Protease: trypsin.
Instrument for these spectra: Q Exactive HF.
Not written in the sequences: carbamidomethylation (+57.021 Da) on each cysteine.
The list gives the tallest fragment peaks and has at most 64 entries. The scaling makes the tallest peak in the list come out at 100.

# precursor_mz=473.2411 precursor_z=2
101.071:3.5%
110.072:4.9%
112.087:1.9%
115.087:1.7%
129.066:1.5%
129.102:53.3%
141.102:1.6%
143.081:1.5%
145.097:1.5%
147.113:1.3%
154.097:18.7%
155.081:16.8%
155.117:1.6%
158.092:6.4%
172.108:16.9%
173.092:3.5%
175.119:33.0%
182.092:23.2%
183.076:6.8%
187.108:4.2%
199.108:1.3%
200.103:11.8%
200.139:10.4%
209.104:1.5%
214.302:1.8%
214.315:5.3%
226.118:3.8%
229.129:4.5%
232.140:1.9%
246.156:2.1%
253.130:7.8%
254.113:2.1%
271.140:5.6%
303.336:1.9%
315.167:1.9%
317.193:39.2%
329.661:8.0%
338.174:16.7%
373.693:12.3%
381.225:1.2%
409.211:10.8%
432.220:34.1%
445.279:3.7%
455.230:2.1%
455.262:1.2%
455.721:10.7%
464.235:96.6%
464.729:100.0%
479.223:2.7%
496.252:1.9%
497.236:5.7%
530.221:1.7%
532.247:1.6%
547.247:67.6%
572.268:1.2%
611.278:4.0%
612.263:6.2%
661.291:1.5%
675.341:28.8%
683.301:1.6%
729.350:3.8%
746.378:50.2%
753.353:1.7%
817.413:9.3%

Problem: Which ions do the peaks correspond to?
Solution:
y1 175.12
y2 246.16
y3 317.19
y4 432.22
y5 547.25
y6 675.34
y6 2+ 338.17
y7 746.38
y7 2+ 373.69
y8 817.41
y8 2+ 409.21
b2 200.10
b3 271.14
y1-NH3 158.09
y2-NH3 229.13
y5-NH3 530.22
y6-NH3 2+ 329.66
y7-NH3 729.35
b2-H2O 182.09
b2-NH3 183.08
b3-H2O 253.13
b3-NH3 254.11
b4-H2O 381.23
b5-H2O 496.25
b5-NH3 497.24
b6-H2O 611.28
b6-NH3 612.26
b7-NH3 683.30
b8-H2O 753.35
a1 101.07
a2 172.11
precursor-H2O 2+ 464.24
precursor-NH3 2+ 464.73
internal-AA-CO 115.09
internal-AA 143.08
internal-AK 200.14
internal-AKD 315.17
Imm-R-NH3 112.09

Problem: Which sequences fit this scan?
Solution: QAAKDDAAR
Est. probability: 0.99

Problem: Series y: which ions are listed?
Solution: y1, y2, y3, y4, y5, y6, y7 and y8.